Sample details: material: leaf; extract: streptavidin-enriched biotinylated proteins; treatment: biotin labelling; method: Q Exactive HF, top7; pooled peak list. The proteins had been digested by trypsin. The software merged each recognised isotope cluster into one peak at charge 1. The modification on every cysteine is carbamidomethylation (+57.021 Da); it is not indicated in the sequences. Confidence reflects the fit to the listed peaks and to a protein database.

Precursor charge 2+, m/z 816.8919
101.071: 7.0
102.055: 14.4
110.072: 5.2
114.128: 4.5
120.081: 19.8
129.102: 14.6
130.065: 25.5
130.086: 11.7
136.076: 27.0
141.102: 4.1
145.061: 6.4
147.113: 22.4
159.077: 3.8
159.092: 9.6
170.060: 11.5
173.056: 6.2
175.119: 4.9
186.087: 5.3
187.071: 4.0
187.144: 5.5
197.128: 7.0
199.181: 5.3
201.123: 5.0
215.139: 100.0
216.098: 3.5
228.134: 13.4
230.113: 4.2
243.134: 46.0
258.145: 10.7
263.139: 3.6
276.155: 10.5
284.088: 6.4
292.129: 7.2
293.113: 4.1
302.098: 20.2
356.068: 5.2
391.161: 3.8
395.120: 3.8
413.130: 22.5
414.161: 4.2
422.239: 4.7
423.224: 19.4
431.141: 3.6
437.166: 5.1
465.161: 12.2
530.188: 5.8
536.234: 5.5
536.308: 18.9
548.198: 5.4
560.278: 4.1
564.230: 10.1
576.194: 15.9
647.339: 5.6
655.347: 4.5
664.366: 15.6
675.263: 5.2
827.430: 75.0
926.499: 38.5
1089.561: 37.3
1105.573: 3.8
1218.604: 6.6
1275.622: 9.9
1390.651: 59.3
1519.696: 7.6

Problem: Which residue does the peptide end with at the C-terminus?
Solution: Lysine, symbol K.

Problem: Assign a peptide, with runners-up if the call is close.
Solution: IEN[+0.9840]GEYVYQLFQ[+0.9840]K
How sure: very strong

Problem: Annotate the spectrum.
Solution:
  101.071 immonium Q
  102.055 immonium E
  120.081 immonium F
  129.102 y1-H2O
  130.086 y1-NH3
  136.076 immonium Y
  145.061 int(N[+0.9840]G-CO)
  147.113 y1
  159.077 int(GE-CO)
  173.056 int(N[+0.9840]G)
  187.071 int(GE)
  215.139 a2
  243.134 b2
  258.145 y2-H2O
  263.139 int(YV)
  276.155 y2
  284.088 int(EN[+0.9840]G-H2O)
  292.129 int(YQ)
  293.113 int(EY)
  302.098 int(EN[+0.9840]G)
  423.224 y3
  431.141 int(EN[+0.9840]GE)
  465.161 int(N[+0.9840]GEY)
  536.308 y4
  647.339 y5-NH3
  664.366 y5
  827.430 y6
  926.499 y7
  1089.561 y8
  1218.604 y9
  1275.622 y10
  1390.651 y11
  1519.696 y12

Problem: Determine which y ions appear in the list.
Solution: y1, y2, y3, y4, y5, y6, y7, y8, y9, y10, y11 and y12.

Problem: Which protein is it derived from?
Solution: Eukaryotic translation initiation factor 2A (LOC104214969, A0A1U7VMD0, Nicotiana sylvestris), residues 113 to 125 (not unique: other genes encoding it, 4).